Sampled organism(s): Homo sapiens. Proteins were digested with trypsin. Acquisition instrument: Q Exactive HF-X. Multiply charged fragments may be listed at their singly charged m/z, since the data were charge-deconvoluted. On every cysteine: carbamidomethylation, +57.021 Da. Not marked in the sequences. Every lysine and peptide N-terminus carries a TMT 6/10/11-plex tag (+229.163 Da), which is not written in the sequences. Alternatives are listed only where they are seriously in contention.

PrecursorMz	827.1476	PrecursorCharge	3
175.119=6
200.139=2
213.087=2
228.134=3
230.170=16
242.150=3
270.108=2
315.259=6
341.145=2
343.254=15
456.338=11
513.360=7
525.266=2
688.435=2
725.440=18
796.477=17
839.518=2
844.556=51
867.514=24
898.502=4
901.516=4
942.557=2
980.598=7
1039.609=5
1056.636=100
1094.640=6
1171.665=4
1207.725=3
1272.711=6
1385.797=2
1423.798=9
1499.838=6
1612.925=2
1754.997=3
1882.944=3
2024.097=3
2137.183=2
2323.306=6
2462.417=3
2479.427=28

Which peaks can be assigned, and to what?
175.119 y1 +R, 844.556 y6, 1056.636 y8 +PD, 1171.665 y9 +D, 1272.711 y10 +T, 1385.797 y11 +L, 1499.838 y12 +N, 1612.925 y13 +I, 1754.997 y15 +AA, 2024.097 y18 +GPD, 2137.183 y19 +L, 343.254 b1 +L, 456.338 b2 +L, 513.360 b3 +G, 725.440 b5 +PD, 796.477 b6 +A, 867.514 b7 +A, 980.598 b8 +I, 1094.640 b9 +N, 1207.725 b10 +L, 1423.798 b12 +TD, 942.557 y7-17, 1039.609 y8-17, 315.259 a1, 839.518 a7, 2479.427 parent, 200.139 IN-28 internal, 213.087 PD internal, 228.134 IN internal, 242.150 GAL internal, 270.108 GPD internal, 341.145 GPDA internal, 525.266 PDGALA internal, 230.170 cleaved tag

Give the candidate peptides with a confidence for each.
LLGPDAAINLTDPDGALAKR (near certain, 99%)

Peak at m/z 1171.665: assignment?
The annotation at m/z 1171.665 is y9, which stands for the last 9 residues (DPDGALAKR), charge 1+.